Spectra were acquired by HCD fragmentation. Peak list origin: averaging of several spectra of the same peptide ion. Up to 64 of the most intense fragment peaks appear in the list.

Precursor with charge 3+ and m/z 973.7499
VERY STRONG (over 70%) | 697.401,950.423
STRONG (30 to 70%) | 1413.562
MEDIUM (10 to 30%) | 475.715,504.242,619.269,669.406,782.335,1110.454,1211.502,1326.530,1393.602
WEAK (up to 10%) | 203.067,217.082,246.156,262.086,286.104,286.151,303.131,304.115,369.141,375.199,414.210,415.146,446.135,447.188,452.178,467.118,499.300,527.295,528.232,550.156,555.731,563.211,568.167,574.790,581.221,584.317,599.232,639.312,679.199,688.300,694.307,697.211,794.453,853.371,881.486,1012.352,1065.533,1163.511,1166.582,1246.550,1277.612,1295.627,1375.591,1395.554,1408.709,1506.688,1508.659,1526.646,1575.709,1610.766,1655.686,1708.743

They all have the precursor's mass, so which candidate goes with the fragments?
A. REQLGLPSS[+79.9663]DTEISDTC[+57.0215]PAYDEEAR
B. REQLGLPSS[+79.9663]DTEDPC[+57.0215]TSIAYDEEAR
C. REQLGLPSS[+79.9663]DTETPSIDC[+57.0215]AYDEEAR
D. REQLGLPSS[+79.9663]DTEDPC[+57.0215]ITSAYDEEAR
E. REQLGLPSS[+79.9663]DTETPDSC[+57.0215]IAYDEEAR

Answer: A (REQLGLPSS[+79.9663]DTEISDTC[+57.0215]PAYDEEAR).

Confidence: 85%
Competing matches: REQLGLPS[+79.9663]SDTEISDTC[+57.0215]PAYDEEAR 10%
Peak identities, assuming the first: int SD at 203.067, int DT at 217.082, y2 at 246.156, int TC[+57.0215] at 262.086, int SDT-H2O at 286.104, b2 at 286.151, int SDT at 304.115, y3 at 375.199, b3 at 414.210, int PAYD at 447.188, int PSS[+79.9663]D at 467.118, y8(2+) at 475.715, a4 at 499.300, y4 at 504.242, b4 at 527.295, y9(2+) at 555.731, int PSS[+79.9663]DT at 568.167, b5 at 584.317, y5 at 619.269, a6 at 669.406, b12-H2O(2+) at 688.300, int PSS[+79.9663]DTE at 697.211, b6 at 697.401, y6 at 782.335, b7 at 794.453, y7 at 853.371, b8 at 881.486, y8 at 950.423, b10-H3PO4 at 1065.533, y9 at 1110.454, b10 at 1163.511, b11-H3PO4 at 1166.582, y10 at 1211.502, b11-H2O at 1246.550, b12-H3PO4 at 1295.627, y11 at 1326.530, b12-H2O at 1375.591, b12 at 1393.602, y12-H2O at 1395.554, b13-H3PO4 at 1408.709, y12 at 1413.562, b13 at 1506.688, y13 at 1526.646, b14-H2O at 1575.709, b15-H3PO4 at 1610.766, y14 at 1655.686, b15 at 1708.743